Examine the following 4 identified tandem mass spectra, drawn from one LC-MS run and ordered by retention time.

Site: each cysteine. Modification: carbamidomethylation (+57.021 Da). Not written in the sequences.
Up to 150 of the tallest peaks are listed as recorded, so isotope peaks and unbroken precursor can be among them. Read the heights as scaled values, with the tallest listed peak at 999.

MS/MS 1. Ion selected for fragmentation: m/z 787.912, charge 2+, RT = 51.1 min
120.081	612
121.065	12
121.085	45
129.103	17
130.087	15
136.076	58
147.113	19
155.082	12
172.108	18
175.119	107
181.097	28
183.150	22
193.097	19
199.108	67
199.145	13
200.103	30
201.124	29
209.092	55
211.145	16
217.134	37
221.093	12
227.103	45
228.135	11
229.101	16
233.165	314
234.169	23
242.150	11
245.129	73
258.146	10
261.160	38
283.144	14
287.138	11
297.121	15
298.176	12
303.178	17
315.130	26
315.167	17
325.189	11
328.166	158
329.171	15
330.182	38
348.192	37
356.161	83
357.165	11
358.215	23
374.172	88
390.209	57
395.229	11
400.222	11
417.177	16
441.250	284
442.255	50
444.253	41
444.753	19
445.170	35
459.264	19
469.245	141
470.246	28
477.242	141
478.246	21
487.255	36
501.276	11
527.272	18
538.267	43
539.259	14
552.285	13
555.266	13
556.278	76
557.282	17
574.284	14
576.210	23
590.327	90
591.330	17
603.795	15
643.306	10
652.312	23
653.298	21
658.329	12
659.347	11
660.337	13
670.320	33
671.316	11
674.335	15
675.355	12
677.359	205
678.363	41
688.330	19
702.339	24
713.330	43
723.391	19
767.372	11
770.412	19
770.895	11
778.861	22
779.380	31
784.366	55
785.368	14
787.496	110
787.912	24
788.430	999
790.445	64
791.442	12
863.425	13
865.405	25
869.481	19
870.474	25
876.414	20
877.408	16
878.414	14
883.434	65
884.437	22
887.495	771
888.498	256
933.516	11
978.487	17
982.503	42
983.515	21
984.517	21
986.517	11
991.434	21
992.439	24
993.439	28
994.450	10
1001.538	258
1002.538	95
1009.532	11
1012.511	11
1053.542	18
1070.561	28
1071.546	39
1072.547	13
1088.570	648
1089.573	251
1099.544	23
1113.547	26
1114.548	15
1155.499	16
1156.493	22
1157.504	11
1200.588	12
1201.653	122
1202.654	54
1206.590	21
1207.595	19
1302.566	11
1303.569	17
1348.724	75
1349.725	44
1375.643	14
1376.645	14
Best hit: EPFISNPLSLSSQR, probability 0.99
Formula: C69H111N19O23
Peak identities: 120.08 is immonium F, 121.09 is immonium F iso1, 175.12 is y1, 183.15 is internal PL-CO, 199.11 is a2, 201.12 is internal IS, 209.09 is b2-H2O, 211.15 is internal PL, 217.13 is internal PF-CO, 227.10 is b2, 233.17 is internal FI-CO, 234.17 is internal FI-CO iso1, 245.13 is internal PF, 261.16 is internal FI, 298.18 is internal PLS, 303.18 is y2, 315.17 is internal ISN, 325.19 is internal NPL, 330.18 is internal FIS-H2O, 348.19 is internal FIS, 356.16 is b3-H2O, 357.17 is b3-H2O iso1, 358.22 is internal PFI, 374.17 is b3, 390.21 is y3, 444.25 is y8(2+), 444.75 is y8(2+) iso1, 459.26 is a4, 469.25 is b4-H2O, 470.25 is b4-H2O iso1, 477.24 is y4, 478.25 is y4 iso1, 487.26 is b4, 501.28 is y9(2+), 556.28 is b5-H2O, 557.28 is b5-H2O iso1, 574.28 is b5, 590.33 is y5, 591.33 is y5 iso1, 659.35 is y6-H2O, 660.34 is y6-NH3, 670.32 is b6-H2O, 671.32 is b6-H2O iso1, 677.36 is y6, 678.36 is y6 iso1, 688.33 is b6, 723.39 is y13(2+), 767.37 is b7-H2O, 787.91 is precursor(2+), 790.45 is y7, 791.44 is y7 iso1, 869.48 is y8-H2O, 870.47 is y8-NH3, 887.50 is y8, 888.50 is y8 iso1, 984.52 is y9-NH3, 1001.54 is y9, 1002.54 is y9 iso1, 1070.56 is y10-H2O, 1071.55 is y10-NH3, 1072.55 is y10-NH3 iso1, 1088.57 is y10, 1089.57 is y10 iso1, 1201.65 is y11, 1202.65 is y11 iso1, 1348.72 is y12, 1349.73 is y12 iso1

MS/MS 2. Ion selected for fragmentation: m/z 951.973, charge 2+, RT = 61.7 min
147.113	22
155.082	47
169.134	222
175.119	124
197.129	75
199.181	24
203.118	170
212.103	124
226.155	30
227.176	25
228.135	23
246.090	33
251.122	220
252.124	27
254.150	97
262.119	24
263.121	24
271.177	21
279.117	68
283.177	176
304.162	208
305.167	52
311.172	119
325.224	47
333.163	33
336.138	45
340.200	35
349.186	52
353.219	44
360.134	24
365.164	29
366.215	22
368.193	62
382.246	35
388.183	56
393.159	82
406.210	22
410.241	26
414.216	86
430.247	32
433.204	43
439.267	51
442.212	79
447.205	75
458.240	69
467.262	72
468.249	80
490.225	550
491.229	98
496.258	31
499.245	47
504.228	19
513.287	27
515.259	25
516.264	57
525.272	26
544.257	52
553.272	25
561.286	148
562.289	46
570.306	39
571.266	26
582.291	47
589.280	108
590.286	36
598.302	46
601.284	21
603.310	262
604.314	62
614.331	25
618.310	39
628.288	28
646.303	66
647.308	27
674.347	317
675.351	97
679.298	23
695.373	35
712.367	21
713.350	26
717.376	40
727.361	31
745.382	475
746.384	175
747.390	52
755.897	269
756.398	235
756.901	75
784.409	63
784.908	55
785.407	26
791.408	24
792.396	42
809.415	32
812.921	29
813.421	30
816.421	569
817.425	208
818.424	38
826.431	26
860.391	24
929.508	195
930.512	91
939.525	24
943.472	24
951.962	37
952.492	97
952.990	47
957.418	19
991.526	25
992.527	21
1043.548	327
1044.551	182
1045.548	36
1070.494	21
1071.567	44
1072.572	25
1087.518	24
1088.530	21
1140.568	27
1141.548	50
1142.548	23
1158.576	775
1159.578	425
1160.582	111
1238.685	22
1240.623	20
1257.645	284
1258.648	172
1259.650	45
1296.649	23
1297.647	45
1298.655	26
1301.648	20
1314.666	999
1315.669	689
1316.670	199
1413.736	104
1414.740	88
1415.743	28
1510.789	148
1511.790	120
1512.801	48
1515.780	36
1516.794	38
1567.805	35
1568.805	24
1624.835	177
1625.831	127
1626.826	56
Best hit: FMGGPVGVDNLAAAIGEER, probability 0.99
Formula: C82H131N23O27S
Peak identities: 155.08 is internal GP, 169.13 is internal PV-CO, 175.12 is y1, 197.13 is internal PV, 212.10 is internal GGP, 228.14 is internal NL, 246.09 is internal MGG, 251.12 is a2, 252.12 is a2 iso1, 254.15 is internal GPV, 279.12 is b2, 304.16 is y2, 305.17 is y2 iso1, 311.17 is internal GGPV, 336.14 is b3, 353.22 is internal PVGV, 365.16 is a4, 393.16 is b4, 433.20 is y3, 468.25 is internal PVGVD, 561.29 is a6, 562.29 is a6 iso1, 571.27 is b6-H2O, 582.29 is internal PVGVDN, 589.28 is b6, 590.29 is b6 iso1, 603.31 is y5, 604.31 is y5 iso1, 618.31 is a7, 628.29 is b7-H2O, 646.30 is b7, 647.31 is b7 iso1, 674.35 is y6, 675.35 is y6 iso1, 727.36 is b8-H2O, 755.90 is y15(2+), 756.40 is y15(2+) iso1, 756.90 is y15(2+) iso2, 784.41 is y16(2+), 784.91 is y16(2+) iso1, 785.41 is y16(2+) iso2, 812.92 is y17(2+), 813.42 is y17(2+) iso1, 816.42 is y8, 817.43 is y8 iso1, 818.42 is y8 iso2, 860.39 is b9, 929.51 is y9, 930.51 is y9 iso1, 951.96 is precursor(2+), 957.42 is b10-NH3, 1043.55 is y10, 1044.55 is y10 iso1, 1045.55 is y10 iso2, 1070.49 is b11-NH3, 1087.52 is b11, 1088.53 is b11 iso1, 1240.62 is y12-NH3, 1257.65 is y12, 1258.65 is y12 iso1, 1259.65 is y12 iso2, 1296.65 is y13-H2O, 1297.65 is y13-NH3, 1298.66 is y13-NH3 iso1, 1314.67 is y13, 1315.67 is y13 iso1, 1316.67 is y13 iso2, 1510.79 is y15, 1511.79 is y15 iso1, 1512.80 is y15 iso2, 1567.81 is y16, 1568.81 is y16 iso1, 1624.84 is y17, 1625.83 is y17 iso1, 1626.83 is y17 iso2

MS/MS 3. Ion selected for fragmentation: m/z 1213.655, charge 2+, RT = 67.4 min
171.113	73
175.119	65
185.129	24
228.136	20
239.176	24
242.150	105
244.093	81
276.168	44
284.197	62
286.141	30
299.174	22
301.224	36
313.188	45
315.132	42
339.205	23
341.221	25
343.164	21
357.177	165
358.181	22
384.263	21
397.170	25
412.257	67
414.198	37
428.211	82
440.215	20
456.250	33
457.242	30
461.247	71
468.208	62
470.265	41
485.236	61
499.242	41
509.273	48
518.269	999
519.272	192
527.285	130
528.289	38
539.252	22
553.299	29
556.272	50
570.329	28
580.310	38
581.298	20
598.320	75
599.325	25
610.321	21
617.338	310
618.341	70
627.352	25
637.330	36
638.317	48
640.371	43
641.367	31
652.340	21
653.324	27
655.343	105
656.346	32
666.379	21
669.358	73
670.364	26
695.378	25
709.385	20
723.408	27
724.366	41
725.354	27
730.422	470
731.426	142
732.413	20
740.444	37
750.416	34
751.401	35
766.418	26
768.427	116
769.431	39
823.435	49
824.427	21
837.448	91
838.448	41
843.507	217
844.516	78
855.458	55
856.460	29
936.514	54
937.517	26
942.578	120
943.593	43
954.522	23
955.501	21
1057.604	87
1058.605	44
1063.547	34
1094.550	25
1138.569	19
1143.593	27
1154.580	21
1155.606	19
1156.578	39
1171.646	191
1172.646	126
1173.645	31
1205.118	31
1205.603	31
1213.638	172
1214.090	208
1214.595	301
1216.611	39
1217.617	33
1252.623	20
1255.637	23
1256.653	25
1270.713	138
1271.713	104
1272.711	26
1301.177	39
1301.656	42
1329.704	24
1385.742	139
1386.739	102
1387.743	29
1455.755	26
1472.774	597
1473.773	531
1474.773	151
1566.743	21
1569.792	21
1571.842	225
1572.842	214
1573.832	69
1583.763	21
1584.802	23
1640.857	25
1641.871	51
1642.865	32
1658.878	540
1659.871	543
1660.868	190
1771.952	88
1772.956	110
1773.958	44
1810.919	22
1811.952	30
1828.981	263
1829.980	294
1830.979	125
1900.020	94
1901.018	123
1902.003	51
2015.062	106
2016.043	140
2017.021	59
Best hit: VALQDAGLSVSDVNDVILVGGQTR, probability 0.99
Formula: C103H176N30O37
Peak identities: 171.11 is b2, 175.12 is y1, 185.13 is internal AL, 242.15 is internal LQ, 244.09 is internal QD, 276.17 is y2, 284.20 is b3, 313.19 is internal ALQ, 315.13 is internal QDA, 357.18 is internal LQD, 358.18 is internal LQD iso1, 384.26 is a4, 412.26 is b4, 428.21 is internal ALQD, 461.25 is y4, 509.27 is b5-H2O, 518.27 is y5, 519.27 is y5 iso1, 527.29 is b5, 528.29 is b5 iso1, 570.33 is a6, 580.31 is b6-H2O, 581.30 is b6-NH3, 598.32 is b6, 599.33 is b6 iso1, 617.34 is y6, 618.34 is y6 iso1, 627.35 is y12-NH3(2+), 637.33 is b7-H2O, 638.32 is b7-NH3, 655.34 is b7, 656.35 is b7 iso1, 730.42 is y7, 731.43 is y7 iso1, 750.42 is b8-H2O, 751.40 is b8-NH3, 768.43 is b8, 769.43 is b8 iso1, 837.45 is b9-H2O, 838.45 is b9-H2O iso1, 843.51 is y8, 844.52 is y8 iso1, 855.46 is b9, 856.46 is b9 iso1, 936.51 is b10-H2O, 937.52 is b10-H2O iso1, 942.58 is y9, 943.59 is y9 iso1, 954.52 is b10, 1057.60 is y10, 1058.61 is y10 iso1, 1063.55 is y21-NH3(2+), 1138.57 is b12-H2O, 1155.61 is y23-NH3(2+), 1156.58 is b12, 1171.65 is y11, 1172.65 is y11 iso1, 1173.65 is y11 iso2, 1213.64 is precursor(2+), 1270.71 is y12, 1271.71 is y12 iso1, 1272.71 is y12 iso2, 1385.74 is y13, 1386.74 is y13 iso1, 1387.74 is y13 iso2, 1455.76 is y14-NH3, 1472.77 is y14, 1473.77 is y14 iso1, 1474.77 is y14 iso2, 1571.84 is y15, 1572.84 is y15 iso1, 1573.83 is y15 iso2, 1640.86 is y16-H2O, 1658.88 is y16, 1659.87 is y16 iso1, 1660.87 is y16 iso2, 1771.95 is y17, 1772.96 is y17 iso1, 1773.96 is y17 iso2, 1811.95 is y18-NH3, 1828.98 is y18, 1829.98 is y18 iso1, 1830.98 is y18 iso2, 1900.02 is y19, 1901.02 is y19 iso1, 1902.00 is y19 iso2, 2015.06 is y20, 2016.04 is y20 iso1, 2017.02 is y20 iso2

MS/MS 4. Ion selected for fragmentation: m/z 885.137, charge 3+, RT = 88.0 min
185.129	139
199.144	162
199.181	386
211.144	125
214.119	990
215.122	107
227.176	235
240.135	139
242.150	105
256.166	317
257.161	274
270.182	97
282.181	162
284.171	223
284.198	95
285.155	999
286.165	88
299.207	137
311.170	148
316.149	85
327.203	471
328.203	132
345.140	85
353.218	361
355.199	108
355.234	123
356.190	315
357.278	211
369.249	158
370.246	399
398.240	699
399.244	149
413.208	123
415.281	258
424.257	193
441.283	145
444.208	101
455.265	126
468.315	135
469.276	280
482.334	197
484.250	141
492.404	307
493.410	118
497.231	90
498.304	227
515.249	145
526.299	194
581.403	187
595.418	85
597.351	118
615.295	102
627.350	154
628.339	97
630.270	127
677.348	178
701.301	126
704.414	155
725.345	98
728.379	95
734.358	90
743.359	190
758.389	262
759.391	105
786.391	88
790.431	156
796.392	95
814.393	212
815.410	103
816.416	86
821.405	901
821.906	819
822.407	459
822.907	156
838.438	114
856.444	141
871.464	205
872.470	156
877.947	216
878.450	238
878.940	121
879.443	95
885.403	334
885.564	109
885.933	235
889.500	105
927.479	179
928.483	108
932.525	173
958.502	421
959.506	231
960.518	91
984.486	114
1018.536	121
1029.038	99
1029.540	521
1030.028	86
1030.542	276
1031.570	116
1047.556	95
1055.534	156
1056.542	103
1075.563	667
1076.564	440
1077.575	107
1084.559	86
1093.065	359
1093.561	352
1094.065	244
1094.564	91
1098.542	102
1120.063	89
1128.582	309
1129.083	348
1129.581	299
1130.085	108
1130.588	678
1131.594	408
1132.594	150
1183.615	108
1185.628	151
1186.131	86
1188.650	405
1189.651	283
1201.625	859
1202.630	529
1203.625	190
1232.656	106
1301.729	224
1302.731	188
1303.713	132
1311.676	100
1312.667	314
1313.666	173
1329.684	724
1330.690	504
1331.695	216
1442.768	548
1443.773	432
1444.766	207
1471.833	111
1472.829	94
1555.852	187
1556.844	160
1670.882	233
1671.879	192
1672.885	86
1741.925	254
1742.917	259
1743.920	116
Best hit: AAAALAGASEVADLLQATASLMETLHK, probability 0.99
Formula: C114H193N31O39S
Peak identities: 185.13 is internal AL, 199.18 is internal LL-CO, 214.12 is b3, 215.12 is b3 iso1, 227.18 is internal LL, 242.15 is internal LQ, 256.17 is internal AAL, 257.16 is a4, 284.17 is y2, 285.16 is b4, 316.15 is internal SEV, 327.20 is internal AAAL, 328.20 is internal AAAL iso1, 345.14 is internal GASE, 355.23 is internal LLQ, 370.25 is a5, 398.24 is b5, 399.24 is b5 iso1, 441.28 is a6, 469.28 is b6, 498.30 is y4, 526.30 is b7, 627.35 is y5, 758.39 is y6, 759.39 is y6 iso1, 871.46 is y7, 872.47 is y7 iso1, 958.50 is y8, 959.51 is y8 iso1, 960.52 is y8 iso2, 1029.54 is y9, 1030.54 is y9 iso1, 1084.56 is y21-NH3(2+), 1093.07 is y21(2+), 1093.56 is y21(2+) iso1, 1094.07 is y21(2+) iso2, 1094.56 is y21(2+) iso3, 1098.54 is b13, 1120.06 is y22-NH3(2+), 1128.58 is y22(2+), 1129.08 is y22(2+) iso1, 1129.58 is y22(2+) iso2, 1130.09 is y22(2+) iso3, 1130.59 is y10, 1131.59 is y10 iso1, 1132.59 is y10 iso2, 1183.62 is y11-H2O, 1201.63 is y11, 1202.63 is y11 iso1, 1203.63 is y11 iso2, 1311.68 is y12-H2O, 1312.67 is y12-NH3, 1313.67 is y12-NH3 iso1, 1329.68 is y12, 1330.69 is y12 iso1, 1331.70 is y12 iso2, 1442.77 is y13, 1443.77 is y13 iso1, 1444.77 is y13 iso2, 1555.85 is y14, 1556.84 is y14 iso1, 1670.88 is y15, 1671.88 is y15 iso1, 1672.89 is y15 iso2, 1741.93 is y16, 1742.92 is y16 iso1, 1743.92 is y16 iso2

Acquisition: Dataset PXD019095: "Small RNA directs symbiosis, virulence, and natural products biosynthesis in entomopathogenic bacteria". Organism: Photorhabdus laumondii. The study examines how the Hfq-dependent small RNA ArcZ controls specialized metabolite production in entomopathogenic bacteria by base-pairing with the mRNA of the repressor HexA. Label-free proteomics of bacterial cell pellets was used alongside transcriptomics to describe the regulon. Peptides were generated by digestion with trypsin. MS instrument: Q Exactive.